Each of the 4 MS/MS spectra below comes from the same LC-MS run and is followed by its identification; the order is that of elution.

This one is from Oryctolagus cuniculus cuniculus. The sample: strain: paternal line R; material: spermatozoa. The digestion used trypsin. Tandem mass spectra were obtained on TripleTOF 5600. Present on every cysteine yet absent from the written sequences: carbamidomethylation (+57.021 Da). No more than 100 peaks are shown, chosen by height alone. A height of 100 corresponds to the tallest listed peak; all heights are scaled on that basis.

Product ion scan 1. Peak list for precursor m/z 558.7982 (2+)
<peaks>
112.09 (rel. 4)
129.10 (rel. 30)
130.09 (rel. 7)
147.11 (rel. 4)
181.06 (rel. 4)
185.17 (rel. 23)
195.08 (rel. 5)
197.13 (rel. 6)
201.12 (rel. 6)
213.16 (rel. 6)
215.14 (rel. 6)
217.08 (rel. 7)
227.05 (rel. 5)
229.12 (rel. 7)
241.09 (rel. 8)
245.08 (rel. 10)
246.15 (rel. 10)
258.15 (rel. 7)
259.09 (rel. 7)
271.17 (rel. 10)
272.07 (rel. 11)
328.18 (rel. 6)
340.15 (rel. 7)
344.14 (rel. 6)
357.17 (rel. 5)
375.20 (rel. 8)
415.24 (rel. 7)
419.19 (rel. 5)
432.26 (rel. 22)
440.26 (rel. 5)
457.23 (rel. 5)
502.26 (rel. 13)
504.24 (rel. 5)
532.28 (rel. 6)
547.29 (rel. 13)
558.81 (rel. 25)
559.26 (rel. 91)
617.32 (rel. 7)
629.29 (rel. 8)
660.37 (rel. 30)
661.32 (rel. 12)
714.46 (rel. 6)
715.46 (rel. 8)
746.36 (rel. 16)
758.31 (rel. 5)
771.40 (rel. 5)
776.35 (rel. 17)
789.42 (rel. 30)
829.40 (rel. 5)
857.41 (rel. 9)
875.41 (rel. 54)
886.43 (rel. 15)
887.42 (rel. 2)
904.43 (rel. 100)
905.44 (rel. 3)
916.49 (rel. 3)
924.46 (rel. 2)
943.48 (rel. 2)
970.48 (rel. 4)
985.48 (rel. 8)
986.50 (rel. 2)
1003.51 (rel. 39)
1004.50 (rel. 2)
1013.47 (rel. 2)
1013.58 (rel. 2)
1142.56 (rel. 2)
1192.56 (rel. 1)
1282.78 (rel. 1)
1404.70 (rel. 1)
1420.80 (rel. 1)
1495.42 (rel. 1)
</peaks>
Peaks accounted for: y1 +K at 147.11 | y3 +RE at 432.26 | y4 +D at 547.29 | y5 +I at 660.37 | y6 +E at 789.42 | y7 +D at 904.43 | y8 +V at 1003.51 | y8²⁺ at 502.26 | b2 +IV at 213.16 | b3 +D at 328.18 | b4 +E at 457.23 | b8 at 970.48 | y1-H2O at 129.10 | y2-H2O at 258.15 | y3-NH3 at 415.24 | y6-H2O at 771.40 | y7-H2O at 886.43 | y8-H2O at 985.48 | a2 at 185.17 | int. DE-CO at 217.08 | int. ID at 229.12 | int. DE at 245.08 | R-NH3 immonium at 112.09 | y7-H2O iso1 at 887.42 | y7 iso1 at 905.44
Best candidate: IVDEIDREK
Confidence in the match: very high, 99%

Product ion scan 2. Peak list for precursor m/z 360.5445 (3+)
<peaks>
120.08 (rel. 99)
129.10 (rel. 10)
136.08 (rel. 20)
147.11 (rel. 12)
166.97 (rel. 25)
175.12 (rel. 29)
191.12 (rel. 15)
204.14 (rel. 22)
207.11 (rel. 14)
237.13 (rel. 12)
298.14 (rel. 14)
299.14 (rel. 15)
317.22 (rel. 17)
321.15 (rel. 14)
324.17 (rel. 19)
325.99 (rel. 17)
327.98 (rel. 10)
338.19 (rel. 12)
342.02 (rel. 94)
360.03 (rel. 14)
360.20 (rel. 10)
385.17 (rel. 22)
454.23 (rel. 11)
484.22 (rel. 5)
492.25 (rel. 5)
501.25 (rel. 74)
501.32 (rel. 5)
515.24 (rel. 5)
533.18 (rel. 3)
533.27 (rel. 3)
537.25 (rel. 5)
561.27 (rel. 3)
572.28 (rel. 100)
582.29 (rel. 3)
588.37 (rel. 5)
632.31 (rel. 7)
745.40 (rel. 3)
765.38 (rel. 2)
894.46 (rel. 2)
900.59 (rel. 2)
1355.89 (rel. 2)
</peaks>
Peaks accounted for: y2 +GK at 204.14 | y3 +I at 317.22 | y6 +SAI at 588.37 | b2 +VH at 237.13 | b3 +S at 324.17 | b5 +PA at 492.25 | b6-H2O at 561.27 | b7-H2O at 632.31 | b8-H2O at 745.40
Best candidate: VHSPASAIIGK
Confidence in the match: high, 90%

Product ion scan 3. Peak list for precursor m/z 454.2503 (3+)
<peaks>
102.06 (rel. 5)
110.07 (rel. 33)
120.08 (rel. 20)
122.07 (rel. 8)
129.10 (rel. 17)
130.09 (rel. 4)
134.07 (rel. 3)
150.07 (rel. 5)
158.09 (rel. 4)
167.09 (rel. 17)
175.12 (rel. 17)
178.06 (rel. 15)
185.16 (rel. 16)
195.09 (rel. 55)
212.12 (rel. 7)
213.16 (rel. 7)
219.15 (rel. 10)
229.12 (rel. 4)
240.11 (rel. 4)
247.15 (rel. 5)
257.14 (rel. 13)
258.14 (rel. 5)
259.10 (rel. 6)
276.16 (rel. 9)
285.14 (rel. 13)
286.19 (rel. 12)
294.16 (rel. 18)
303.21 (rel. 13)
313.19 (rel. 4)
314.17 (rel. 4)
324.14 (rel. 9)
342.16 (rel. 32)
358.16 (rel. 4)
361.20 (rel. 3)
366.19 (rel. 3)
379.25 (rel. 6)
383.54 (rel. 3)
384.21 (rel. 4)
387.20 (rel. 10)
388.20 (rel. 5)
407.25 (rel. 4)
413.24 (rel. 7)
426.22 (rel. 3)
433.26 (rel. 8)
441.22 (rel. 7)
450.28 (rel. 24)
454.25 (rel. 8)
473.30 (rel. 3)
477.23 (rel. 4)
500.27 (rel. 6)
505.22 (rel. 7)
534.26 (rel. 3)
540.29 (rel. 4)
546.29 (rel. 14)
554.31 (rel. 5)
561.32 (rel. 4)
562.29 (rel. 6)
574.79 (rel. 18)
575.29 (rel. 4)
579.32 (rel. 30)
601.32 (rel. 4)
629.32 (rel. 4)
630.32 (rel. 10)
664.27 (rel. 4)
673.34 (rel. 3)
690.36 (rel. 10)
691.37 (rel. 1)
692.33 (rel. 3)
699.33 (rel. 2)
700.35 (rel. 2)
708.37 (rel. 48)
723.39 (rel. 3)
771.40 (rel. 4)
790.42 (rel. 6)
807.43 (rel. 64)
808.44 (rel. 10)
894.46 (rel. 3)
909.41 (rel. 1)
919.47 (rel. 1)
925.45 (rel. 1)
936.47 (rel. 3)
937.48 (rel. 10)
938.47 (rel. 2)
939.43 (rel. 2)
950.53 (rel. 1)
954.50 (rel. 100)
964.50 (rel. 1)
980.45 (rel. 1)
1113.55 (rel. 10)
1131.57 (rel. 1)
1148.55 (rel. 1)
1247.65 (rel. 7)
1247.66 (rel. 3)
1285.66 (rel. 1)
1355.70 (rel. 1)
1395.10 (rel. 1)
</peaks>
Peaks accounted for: y1 +R at 175.12 | y2 +K at 303.21 | y3 +F at 450.28 | y4 +E at 579.32 | y5 +E at 708.37 | y6 +V at 807.43 | y7 +F at 954.50 | y8²⁺ +H at 546.29 | y9²⁺ +G at 574.79 | y10 +V at 1247.65 | b2 +LV at 213.16 | b4 +GH at 407.25 | b5 +F at 554.31 | y1-NH3 at 158.09 | y2-NH3 at 286.19 | y3-NH3 at 433.26 | y4-H2O at 561.32 | y4-NH3 at 562.29 | y5-H2O at 690.36 | y6-NH3 at 790.42 | y7-NH3 at 937.48 | y9-NH3 at 1131.57 | a2 at 185.16 | a4 at 379.25 | prec³⁺ at 454.25 | int. GH-CO at 167.09 | int. GH at 195.09 | int. VE at 229.12 | int. HF at 285.14 | int. VGH at 294.16 | int. GHF at 342.16 | int. VEE at 358.16 | int. VGHF at 441.22 | H immonium at 110.07 | F immonium at 120.08 | y5-H2O iso1 at 691.37 | y6 iso1 at 808.44
Best candidate: LVGHFVEEFKR
Confidence in the match: very high, 99%

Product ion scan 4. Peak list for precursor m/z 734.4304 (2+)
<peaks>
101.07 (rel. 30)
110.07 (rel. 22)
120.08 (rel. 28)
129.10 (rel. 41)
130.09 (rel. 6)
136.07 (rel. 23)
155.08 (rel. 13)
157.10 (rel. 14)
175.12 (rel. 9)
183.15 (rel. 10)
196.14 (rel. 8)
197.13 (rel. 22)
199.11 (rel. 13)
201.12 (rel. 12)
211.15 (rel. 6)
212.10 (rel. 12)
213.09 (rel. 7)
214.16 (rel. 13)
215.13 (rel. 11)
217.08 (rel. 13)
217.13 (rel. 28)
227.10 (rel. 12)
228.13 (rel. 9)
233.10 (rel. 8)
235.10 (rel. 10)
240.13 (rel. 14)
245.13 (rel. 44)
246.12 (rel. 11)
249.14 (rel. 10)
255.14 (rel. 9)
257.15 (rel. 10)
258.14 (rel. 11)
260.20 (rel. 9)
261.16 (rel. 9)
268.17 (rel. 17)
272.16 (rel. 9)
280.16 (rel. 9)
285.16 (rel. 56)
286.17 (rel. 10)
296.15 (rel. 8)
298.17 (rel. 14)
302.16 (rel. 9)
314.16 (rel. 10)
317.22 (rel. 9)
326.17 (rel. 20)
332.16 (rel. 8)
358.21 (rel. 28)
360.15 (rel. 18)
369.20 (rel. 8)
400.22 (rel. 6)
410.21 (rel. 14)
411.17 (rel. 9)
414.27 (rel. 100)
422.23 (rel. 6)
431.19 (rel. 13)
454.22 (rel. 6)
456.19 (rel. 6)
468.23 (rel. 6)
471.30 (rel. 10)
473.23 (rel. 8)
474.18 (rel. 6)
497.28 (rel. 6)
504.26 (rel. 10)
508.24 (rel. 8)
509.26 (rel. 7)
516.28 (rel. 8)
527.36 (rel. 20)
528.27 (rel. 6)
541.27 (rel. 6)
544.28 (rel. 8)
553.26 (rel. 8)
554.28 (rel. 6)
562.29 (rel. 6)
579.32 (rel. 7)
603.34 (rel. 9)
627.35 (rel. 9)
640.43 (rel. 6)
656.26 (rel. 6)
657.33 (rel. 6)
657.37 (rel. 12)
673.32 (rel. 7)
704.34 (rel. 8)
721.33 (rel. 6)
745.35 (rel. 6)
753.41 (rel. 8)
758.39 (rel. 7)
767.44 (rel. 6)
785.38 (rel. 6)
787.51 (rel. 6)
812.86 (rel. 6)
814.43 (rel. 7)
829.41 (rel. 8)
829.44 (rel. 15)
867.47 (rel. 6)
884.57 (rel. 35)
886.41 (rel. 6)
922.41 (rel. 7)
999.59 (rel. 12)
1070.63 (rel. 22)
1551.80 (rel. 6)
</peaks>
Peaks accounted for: y2 +IK at 260.20 | y3 +G at 317.22 | y4 +P at 414.27 | y5 +L at 527.36 | y6 +L at 640.43 | y7 +F at 787.51 | y8 +P at 884.57 | y9 +D at 999.59 | y10 +A at 1070.63 | b2 +GV at 157.10 | b3 +Q at 285.16 | y1-NH3 at 130.09 | a2 at 129.10 | int. LPG at 268.17 | int. PFL at 358.21 | int. DPF at 360.15 | int. ADPF at 431.19 | int. PFLL at 471.30 | F immonium at 120.08
Best candidate: GVQIADPFLLPGIK
Confidence in the match: very high, 99%